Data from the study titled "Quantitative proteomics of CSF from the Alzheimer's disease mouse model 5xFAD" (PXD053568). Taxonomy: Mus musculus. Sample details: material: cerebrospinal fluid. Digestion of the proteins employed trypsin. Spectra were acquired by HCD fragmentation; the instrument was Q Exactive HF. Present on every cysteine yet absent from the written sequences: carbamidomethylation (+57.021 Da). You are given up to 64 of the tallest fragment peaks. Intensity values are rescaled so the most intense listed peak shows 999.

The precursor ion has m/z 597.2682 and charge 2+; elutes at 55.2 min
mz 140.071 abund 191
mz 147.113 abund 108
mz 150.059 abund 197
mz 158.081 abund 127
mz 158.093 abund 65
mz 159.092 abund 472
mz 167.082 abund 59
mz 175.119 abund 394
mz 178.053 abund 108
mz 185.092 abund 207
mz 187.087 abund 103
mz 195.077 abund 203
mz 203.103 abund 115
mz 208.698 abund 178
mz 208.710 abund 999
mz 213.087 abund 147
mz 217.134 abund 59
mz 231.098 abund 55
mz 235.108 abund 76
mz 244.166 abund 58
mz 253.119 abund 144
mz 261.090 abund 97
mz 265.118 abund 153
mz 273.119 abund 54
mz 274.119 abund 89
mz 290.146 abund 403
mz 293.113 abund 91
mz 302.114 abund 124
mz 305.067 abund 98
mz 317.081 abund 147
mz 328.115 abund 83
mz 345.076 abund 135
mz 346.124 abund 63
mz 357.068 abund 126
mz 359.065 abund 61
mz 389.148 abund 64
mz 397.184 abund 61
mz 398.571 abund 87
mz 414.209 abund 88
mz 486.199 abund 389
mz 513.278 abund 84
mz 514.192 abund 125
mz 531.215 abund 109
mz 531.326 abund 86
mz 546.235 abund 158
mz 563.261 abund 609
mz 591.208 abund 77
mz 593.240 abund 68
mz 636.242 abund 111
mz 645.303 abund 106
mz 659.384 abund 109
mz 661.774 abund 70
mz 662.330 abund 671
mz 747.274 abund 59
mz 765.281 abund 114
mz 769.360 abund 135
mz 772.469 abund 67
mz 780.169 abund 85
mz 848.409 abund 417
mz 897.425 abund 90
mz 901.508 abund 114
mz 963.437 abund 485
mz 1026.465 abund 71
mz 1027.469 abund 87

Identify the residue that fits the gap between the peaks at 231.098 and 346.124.
They sit 115.026 apart, and that matches aspartate (D) (residue mass 115.027).

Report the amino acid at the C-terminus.
M (methionine).

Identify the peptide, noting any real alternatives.
ETDWVRQEM, probability 99%

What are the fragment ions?
662.330 is y5, 563.261 is y4, 963.437 is y7, 159.092 is immonium W, 848.409 is y6, 150.059 is y1, 546.235 is y4-17, 213.087 is b2-18, 769.360 is b6-18, 514.192 is b4-18, 203.103 is a2, 645.303 is y5-17, 261.090 is y2-18, 897.425 is b7-18, 414.209 is internal RQE, 1027.469 is b8-18 13C, 513.278 is internal VRQE, 328.115 is b3-18, 1026.465 is b8-18, 389.148 is y3-18, 346.124 is b3, 231.098 is b2

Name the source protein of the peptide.
Apolipoprotein A-I (Apoa1, Q00623), residues 101 to 109.

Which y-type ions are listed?
y1, y4, y5, y6 and y7.

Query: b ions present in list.
b2 and b3.

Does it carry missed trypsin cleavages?
The chain stayed uncut after R6, which makes 1.